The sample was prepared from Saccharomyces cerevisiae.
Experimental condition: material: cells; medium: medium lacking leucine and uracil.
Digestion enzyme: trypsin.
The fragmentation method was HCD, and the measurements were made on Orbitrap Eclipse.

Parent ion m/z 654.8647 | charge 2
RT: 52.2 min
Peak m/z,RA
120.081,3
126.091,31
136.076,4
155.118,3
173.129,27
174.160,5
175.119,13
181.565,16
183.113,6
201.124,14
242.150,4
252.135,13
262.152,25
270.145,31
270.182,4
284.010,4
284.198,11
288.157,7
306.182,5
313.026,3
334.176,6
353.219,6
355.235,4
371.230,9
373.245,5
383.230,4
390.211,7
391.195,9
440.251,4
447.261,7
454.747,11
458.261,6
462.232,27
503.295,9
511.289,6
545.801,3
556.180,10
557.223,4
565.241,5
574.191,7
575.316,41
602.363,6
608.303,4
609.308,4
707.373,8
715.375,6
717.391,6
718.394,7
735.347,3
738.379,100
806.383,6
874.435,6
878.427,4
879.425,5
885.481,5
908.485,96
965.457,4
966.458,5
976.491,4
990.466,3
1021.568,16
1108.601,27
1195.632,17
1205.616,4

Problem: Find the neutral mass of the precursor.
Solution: (m/z − 1.00728) × 2 = 1307.715 Da.

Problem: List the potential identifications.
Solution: LSSIK(ac)YLAESR 99%

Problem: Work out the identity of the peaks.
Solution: y1 175.12, y2 262.15, y3 391.20, y4 462.23, y5 575.32, y6 738.38, y7 908.49, y7++ 454.75, y8 1021.57, y8++ 511.29, y9 1108.60, y10 1195.63, b2 201.12, b3 288.16, y9-H2O++ 545.80, b2-H2O 183.11, b3-H2O 270.15, b4-H2O 383.23, a2 173.13, internal IK(ac) 284.20, internal K(ac)Y-CO 306.18, internal K(ac)Y 334.18, internal SIK(ac)-H2O 353.22, internal SIK(ac) 371.23, internal IK(ac)Y 447.26, internal SSIK(ac) 458.26, imm(K(ac)-NH3) 126.09, imm(Y) 136.08

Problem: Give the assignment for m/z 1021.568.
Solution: That peak, m/z 1021.568, is y8: the last 8 residues (IKYLAESR), charge 1+.

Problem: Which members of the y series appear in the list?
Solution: y1, y2, y3, y4, y5, y6, y7, y8, y9 and y10.